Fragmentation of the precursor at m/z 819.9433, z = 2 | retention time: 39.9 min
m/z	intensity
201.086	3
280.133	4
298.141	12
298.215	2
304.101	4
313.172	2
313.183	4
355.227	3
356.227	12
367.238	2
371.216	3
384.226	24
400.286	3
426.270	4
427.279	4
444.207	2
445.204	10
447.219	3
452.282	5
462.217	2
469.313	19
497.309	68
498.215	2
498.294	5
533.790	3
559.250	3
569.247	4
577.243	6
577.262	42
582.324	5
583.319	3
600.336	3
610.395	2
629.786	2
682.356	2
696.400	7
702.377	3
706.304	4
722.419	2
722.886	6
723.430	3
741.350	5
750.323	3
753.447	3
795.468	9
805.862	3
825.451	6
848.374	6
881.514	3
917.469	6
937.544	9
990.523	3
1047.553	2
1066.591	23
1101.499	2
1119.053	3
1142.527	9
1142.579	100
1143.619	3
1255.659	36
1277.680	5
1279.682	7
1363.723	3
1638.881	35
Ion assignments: no ion series assigned
Candidate sequences: unassigned

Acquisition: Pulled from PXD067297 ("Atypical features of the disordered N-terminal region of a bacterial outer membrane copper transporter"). The origin of the sample is Caulobacter vibrioides NA1000. The sample: strain: NA1000; medium: PYE. Protein digestion was performed with trypsin. The peptides were measured on timsTOF Pro.